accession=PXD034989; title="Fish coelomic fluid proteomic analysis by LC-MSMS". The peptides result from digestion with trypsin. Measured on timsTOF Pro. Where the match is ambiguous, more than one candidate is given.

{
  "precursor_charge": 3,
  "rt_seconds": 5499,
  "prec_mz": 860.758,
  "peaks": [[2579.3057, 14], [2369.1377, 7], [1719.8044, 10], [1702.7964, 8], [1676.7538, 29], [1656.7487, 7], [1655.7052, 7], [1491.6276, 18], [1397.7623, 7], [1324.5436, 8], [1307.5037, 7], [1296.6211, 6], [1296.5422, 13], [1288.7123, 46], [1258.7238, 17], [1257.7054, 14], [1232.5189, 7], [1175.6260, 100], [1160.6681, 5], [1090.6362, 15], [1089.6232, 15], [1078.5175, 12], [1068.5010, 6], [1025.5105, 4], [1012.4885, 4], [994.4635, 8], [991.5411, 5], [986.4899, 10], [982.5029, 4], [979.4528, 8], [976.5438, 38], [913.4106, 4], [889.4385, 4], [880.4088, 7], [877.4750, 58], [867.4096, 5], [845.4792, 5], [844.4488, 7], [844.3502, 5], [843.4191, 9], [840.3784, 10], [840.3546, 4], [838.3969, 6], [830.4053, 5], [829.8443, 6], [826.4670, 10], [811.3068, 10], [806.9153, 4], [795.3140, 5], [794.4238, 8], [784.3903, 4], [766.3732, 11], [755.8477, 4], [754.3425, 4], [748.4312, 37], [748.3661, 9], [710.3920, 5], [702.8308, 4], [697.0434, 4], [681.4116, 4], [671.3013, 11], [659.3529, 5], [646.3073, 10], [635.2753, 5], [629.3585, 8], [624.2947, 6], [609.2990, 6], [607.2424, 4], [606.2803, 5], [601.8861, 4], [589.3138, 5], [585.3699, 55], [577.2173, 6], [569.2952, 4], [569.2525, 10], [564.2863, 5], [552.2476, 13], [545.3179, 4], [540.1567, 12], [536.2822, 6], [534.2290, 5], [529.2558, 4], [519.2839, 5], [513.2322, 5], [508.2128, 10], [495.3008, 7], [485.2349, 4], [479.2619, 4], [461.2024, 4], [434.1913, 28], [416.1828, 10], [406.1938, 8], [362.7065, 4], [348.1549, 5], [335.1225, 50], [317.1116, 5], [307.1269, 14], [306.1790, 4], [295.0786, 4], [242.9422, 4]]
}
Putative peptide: TTYFGTIM[Oxidation]MM[Oxidation]NPALVEYPISLR
Confidence: 45%
Next best: TTYFGTIM[Oxidation]M[Oxidation]MNPALVEYPISLR (prob. 35%)
What each peak is for the leading candidate:
- 585.3699: y5
- 748.4312: y6
- 877.4750: y7
- 976.5438: y8
- 1089.6232: y9
- 545.3179: y9^2+
- 1160.6681: y10
- 1257.7054: y11
- 629.3585: y11^2+
- 513.2322: b4
- 671.3013: b6
- 784.3903: b7
- 1491.6276: b13
- 1025.5105: y18-18^2+
- 348.1549: b3-18
- 552.2476: b5-18
- 766.3732: b7-18
- 913.4106: b8-18
- 485.2349: a4
- 540.1567: int M[Oxidation]MM[Oxidation]N
- 1090.6362: y9 isotope